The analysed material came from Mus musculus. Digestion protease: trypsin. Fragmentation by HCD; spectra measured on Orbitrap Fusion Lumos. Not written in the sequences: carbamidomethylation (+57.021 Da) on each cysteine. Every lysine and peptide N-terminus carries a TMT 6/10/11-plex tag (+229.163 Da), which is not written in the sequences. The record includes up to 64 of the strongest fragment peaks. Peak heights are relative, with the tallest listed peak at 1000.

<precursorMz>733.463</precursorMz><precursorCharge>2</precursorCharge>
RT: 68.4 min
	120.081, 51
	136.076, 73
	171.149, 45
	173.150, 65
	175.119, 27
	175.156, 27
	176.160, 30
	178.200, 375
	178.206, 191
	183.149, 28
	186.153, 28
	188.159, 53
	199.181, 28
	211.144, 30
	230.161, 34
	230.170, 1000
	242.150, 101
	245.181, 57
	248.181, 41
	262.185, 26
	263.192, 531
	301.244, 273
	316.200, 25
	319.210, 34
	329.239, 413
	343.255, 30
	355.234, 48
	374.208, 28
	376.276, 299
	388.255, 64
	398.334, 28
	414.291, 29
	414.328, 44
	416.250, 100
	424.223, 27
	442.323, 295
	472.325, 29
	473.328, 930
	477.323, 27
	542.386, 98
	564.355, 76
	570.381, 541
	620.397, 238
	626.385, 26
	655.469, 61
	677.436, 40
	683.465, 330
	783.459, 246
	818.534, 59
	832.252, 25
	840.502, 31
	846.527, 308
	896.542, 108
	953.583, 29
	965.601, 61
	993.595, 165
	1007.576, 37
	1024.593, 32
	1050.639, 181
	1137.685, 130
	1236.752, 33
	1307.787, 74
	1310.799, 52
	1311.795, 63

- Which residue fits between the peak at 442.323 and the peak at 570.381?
  Subtraction gives 128.058, which matches the residue mass of glutamine (Q) (128.059).

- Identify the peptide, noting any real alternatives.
  1. VIQIYFPK [high]

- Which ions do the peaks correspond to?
  imm(F): 120.081
imm(Y): 136.076
intact tag: 230.170
int(IQ): 242.150
a1: 301.244
b1: 329.239
int(IQI): 355.234
y1: 376.276
a2: 414.328
int(IYF): 424.223
b2: 442.323
y2: 473.328
a3: 542.386
b3: 570.381
y3: 620.397
a4: 655.469
b4: 683.465
y4: 783.459
a5: 818.534
b5: 846.527
y5: 896.542
a6: 965.601
b6: 993.595
y6-NH3: 1007.576
y6: 1024.593
y7: 1137.685
Further peaks fit a co-eluting peptide: WPLYLSTK, charge 2, m/z 733.44; its peaks: y2 477.323, y3 564.355, b3 626.385, y4 677.436, y5 840.502, y6 953.583, y7 1050.639